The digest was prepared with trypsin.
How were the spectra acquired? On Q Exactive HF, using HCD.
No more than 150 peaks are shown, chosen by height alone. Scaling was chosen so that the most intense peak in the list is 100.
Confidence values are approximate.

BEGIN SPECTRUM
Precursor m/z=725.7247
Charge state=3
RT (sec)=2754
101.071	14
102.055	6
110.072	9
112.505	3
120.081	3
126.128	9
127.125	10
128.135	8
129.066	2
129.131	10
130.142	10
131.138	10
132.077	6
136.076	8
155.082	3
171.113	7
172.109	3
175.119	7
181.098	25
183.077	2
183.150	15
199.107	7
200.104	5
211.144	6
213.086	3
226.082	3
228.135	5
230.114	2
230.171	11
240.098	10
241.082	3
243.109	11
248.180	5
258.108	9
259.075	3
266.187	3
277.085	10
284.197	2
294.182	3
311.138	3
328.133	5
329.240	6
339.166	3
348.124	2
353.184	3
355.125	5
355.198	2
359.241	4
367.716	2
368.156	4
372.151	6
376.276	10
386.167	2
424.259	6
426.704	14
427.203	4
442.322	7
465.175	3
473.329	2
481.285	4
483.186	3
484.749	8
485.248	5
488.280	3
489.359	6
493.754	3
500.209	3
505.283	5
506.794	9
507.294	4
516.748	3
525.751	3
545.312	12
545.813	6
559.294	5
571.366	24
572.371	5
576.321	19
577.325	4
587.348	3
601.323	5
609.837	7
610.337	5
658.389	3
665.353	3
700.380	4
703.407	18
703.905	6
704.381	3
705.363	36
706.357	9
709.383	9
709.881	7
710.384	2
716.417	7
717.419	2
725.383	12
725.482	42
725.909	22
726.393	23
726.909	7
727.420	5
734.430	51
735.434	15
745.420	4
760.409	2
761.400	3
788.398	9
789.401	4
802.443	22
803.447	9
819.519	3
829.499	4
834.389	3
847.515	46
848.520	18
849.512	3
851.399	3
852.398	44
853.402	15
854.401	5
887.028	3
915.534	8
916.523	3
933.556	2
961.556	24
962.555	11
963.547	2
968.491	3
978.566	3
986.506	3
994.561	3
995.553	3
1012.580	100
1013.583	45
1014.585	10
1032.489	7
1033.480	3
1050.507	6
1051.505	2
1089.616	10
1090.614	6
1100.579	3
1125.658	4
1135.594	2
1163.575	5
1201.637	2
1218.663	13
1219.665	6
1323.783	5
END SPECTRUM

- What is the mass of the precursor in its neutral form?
  With 1.00728 as the proton mass, (m/z − 1.00728) × 3 = 2174.152 Da.

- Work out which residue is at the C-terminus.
  R, that is, arginine.

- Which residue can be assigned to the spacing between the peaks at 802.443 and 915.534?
  Observed 113.091, residue mass 113.084, matched to leucine or isoleucine (L/I).

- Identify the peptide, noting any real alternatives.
  * (+229.16)-TSSAEM(+15.99)PTIPLGSAVEAIR (confidence 99%)

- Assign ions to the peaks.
  102.055 = E immonium, 126.128 = tag reporter, 127.125 = tag reporter, 128.135 = tag reporter, 129.131 = tag reporter, 130.142 = tag reporter, 131.138 = tag reporter, 175.119 = y1, 230.171 = intact tag, 294.182 = y5(2+), 348.124 = AEM(+15.99) internal, 355.198 = PLGS internal, 359.241 = y3, 488.280 = y4, 505.283 = b3, 506.794 = y10(2+), 507.294 = y10(2+)+i, 576.321 = b4, 577.325 = b4+i, 587.348 = y5, 658.389 = y6, 705.363 = b5, 727.420 = y7-H2O, 745.420 = y7, 788.398 = b6-CH4SO, 789.401 = b6-CH4SO+i, 802.443 = y8, 803.447 = y8+i, 834.389 = b6-H2O, 852.398 = b6, 853.402 = b6+i, 854.401 = b6+2i, 915.534 = y9, 986.506 = b8-CH4SO, 994.561 = y10-H2O, 995.553 = y10-NH3, 1012.580 = y10, 1013.583 = y10+i, 1014.585 = y10+2i, 1032.489 = b8-H2O, 1050.507 = b8, 1051.505 = b8+i, 1125.658 = y11, 1135.594 = a9, 1163.575 = b9